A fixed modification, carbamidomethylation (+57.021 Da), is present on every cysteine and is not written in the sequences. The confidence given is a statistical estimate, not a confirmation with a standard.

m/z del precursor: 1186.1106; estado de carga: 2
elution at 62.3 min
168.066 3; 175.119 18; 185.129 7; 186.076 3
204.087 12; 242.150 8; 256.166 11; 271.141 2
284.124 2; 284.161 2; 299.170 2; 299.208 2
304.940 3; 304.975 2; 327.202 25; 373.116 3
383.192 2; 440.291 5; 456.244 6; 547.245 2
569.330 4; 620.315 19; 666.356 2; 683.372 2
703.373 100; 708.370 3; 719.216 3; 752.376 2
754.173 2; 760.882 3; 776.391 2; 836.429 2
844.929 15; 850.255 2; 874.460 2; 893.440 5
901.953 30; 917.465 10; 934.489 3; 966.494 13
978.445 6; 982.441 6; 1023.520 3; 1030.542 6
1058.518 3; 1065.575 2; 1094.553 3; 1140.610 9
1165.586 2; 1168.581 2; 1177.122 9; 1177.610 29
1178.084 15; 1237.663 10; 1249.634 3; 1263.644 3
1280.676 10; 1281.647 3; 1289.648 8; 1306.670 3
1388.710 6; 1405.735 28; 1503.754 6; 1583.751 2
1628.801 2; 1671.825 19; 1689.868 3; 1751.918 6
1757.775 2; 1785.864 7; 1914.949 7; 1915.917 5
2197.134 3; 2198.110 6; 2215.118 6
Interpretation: AIAAIENPADVCVISARPYGQR [confident, 99%]
Theoretical neutral mass: 2370.2114 Da
Mass error: -2.0 ppm
Matched intensity: 70%
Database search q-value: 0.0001
Precursor neutral mass: 2370.207 Da
Order not fixed by the main ion series: A1-I2, P8-A9, C12-I14, S15-R17, P18-Q21
Ions assigned: 175.119 [y1], 620.315 [y5], 934.489 [y8], 1306.670 [y11], 1405.735 [y12], 703.373 [y12++], 760.882 [y13++], 844.929 [y15++], 901.953 [y16++], 185.129 [b2], 256.166 [b3], 327.202 [b4], 440.291 [b5], 569.330 [b6], 683.372 [b7], 966.494 [b10], 1751.918 [b17], 2197.134 [b21], 917.465 [y8-NH3], 1030.542 [y9-NH3], 1289.648 [y11-NH3], 1388.710 [y12-NH3], 1503.754 [y13-NH3], 752.376 [y13-NH3++], 1671.825 [y15-NH3], 836.429 [y15-NH3++], 1785.864 [y16-NH3], 893.440 [y16-NH3++], 666.356 [b7-NH3], 299.208 [a4], 1177.122 [precursor-H2O++], 1177.610 [precursor-NH3++], 284.124 [int. PAD], 383.192 [int. PADV]

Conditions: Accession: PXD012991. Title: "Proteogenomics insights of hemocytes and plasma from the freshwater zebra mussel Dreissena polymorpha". Material from Dreissena polymorpha was analysed. The digesting enzyme was trypsin. MS instrument: Q Exactive.